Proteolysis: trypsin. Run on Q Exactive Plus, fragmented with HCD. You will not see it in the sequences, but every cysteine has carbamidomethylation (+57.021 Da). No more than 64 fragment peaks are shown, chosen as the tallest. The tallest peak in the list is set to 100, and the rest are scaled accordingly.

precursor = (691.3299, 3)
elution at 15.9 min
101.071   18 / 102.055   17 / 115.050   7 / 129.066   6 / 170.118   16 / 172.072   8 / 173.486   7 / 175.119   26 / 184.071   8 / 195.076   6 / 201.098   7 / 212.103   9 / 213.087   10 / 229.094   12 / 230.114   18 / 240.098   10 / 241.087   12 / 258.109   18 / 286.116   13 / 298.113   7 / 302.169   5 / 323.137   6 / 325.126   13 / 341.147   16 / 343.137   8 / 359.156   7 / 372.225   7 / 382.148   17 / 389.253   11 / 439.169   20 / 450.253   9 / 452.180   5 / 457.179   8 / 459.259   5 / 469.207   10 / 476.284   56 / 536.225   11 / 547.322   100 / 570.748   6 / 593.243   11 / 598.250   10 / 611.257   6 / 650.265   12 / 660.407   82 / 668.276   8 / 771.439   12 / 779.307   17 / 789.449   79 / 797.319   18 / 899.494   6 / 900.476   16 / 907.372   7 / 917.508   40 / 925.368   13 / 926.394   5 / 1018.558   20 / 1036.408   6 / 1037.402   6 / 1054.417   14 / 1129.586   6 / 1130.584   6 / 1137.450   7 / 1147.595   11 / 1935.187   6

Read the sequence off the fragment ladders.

At charge 3+, a precursor m/z of 691.3299 gives a neutral mass of 2070.968 Da.

y series | from C-terminus | start H2O + H+ (19.018):
y1 175.119: +156.101 = R
y ion 389.253: +214.134 = a gap (could be L/I + T, in either order)
y ion 476.284: +87.031 = S
y ion 547.322: +71.038 = A
y ion 660.407: +113.085 = L/I
y ion 789.449: +129.042 = E
y ion 917.508: +128.059 = Q
y ion 1018.558: +101.050 = T
y ion 1147.595: +129.037 = E
Going from the last y ion to the whole peptide (MH+): 924.38 = an unresolved gap

b ladder (N-terminus first), start = proton (1.007):
b ion 115.050: +114.043 = perhaps N, or G + G
b ion 172.072: +57.022 = G
b ion 229.094: +57.022 = G
b ion 286.116: +57.022 = G
b ion 343.137: +57.021 = G
b ion 457.179: +114.042 = perhaps N, or G + G
b ion 611.257: +154.078 = a gap (could be G + P, in either order)
b ion 668.276: +57.019 = G
b ion 797.319: +129.043 = E
b ion 925.368: +128.049 = Q
b ion 1054.417: +129.049 = E

What the steps support is (114.043 Da)GGGG(114.042 Da)(154.078 Da)GEQETQELAS(214.134 Da)R; they leave the rest open. Leu and Ile weigh the same, so both are written L.

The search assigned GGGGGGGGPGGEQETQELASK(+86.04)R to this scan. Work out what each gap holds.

Gap 114.043 -> GG (114.043)
Gap 114.042 -> GG (114.043)
Gap 154.078 -> PG (154.074)
Gap 214.134 -> K(+86.04) (214.132)
Total: 2070.957 Da calculated, 2070.968 Da from the precursor.

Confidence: strong, 90%
Ions assigned:
ion	m/z
Q immonium	101.071
E immonium	102.055
b2	115.050
b3	172.072
y1	175.119
a4	201.098
int(GGP)	212.103
b4	229.094
int(TQ)	230.114
int(EQ-H2O)	240.098
int(EQ)	258.109
b5	286.116
b6-H2O	325.126
int(PGGE)	341.147
b6	343.137
int(QET)	359.156
y2-NH3	372.225
b7-H2O	382.148
y2	389.253
b8-H2O	439.169
y7-H2O 2+	450.253
b8	457.179
y7 2+	459.259
int(PGGEQ)	469.207
y3	476.284
b9-H2O	536.225
y4	547.322
b10-H2O	593.243
int(PGGEQE)	598.250
b10	611.257
b11-H2O	650.265
y5	660.407
b11	668.276
y6-H2O	771.439
b12-H2O	779.307
y6	789.449
b12	797.319
y7-H2O	899.494
y7-NH3	900.476
b13-H2O	907.372
y7	917.508
b13	925.368
y8	1018.558
b14-H2O	1036.408
b14-NH3	1037.402
b14	1054.417
y9-H2O	1129.586
y9-NH3	1130.584
b15-H2O	1137.450
y9	1147.595